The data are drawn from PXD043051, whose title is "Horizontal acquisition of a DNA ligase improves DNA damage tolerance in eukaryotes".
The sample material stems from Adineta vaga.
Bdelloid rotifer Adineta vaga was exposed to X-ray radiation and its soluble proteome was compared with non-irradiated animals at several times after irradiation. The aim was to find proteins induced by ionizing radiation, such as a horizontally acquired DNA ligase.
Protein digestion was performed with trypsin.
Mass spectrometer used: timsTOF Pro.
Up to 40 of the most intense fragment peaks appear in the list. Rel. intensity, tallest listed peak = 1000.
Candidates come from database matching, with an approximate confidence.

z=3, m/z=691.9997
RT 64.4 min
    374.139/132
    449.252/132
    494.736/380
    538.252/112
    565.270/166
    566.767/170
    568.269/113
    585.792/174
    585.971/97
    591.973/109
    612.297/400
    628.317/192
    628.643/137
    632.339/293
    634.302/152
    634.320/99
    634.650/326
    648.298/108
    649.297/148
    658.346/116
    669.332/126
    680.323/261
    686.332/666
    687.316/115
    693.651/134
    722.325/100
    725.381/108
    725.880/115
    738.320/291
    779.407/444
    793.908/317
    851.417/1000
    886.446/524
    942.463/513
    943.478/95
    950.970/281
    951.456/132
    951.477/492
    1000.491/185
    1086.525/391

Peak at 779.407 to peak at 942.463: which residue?
The gap equals 163.056 and corresponds to tyrosine (Y), which has a residue mass of 163.063.

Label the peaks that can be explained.
851.417 is b7, 686.332 is prec-NH3^3, 886.446 is y15^2, 942.463 is y7, 951.477 is y16^2 13C, 779.407 is y6, 612.297 is y10^2, 1086.525 is y9, 494.736 is b8^2, 793.908 is y13^2, 632.339 is y5, 738.320 is b6, 950.970 is y16^2, 566.767 is b10^2, 374.139 is b3, 725.880 is y12^2 13C, 538.252 is b9^2, 648.298 is b11^2, 725.381 is y12^2, 634.320 is y16^3

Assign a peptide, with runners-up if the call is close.
[+42.0106]-MEANHLLHSGYFNETLR
Probability: 99%